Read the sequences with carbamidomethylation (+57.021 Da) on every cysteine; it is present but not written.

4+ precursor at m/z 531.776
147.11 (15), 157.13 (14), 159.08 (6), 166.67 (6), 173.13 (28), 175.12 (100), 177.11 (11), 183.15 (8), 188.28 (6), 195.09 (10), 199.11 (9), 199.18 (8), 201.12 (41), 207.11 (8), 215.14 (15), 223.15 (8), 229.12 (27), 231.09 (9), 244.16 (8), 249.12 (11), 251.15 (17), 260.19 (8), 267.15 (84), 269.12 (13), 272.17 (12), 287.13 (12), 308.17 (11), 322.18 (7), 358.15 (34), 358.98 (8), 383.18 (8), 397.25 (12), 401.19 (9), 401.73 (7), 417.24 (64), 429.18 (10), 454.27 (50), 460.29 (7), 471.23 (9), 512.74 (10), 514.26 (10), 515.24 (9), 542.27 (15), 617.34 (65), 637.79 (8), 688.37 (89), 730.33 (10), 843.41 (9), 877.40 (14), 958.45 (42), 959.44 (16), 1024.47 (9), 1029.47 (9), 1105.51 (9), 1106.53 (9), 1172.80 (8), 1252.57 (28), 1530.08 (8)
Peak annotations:
147.11	y1
260.19	y2
397.25	y3
454.27	y4
617.34	y5
688.37	y6
1024.47	b8
512.74	b8^2+
1252.57	b10
877.40	b7-H2O
267.15	a2
308.17	internal GHL
358.15	internal YGH
429.18	internal AYGH
471.23	internal YGHL
Assignment: FFDDRLTELDALAYGHLK (strong, 90%)
Elemental formula: C98H146N24O29 | Calculated monoisotopic mass: 2123.0688 Da | Cleavages seen: 8 of 17 | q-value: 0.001 | Protein match: Mitochondrial outer membrane transport complex Sam37/metaxin N-terminal domain-containing protein (TRIADDRAFT_60591, B3S8M4) | Residues: 181-198 | Residues the ladder does not order: F1-E8, L9-D10, A11-L12

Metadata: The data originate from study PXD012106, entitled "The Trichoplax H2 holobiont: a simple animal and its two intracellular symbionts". Sample: Trichoplax sp. H2. Sample conditions: material: whole animals. Protease: trypsin. The measurements used Q Exactive as the mass spectrometer and HCD for fragmentation.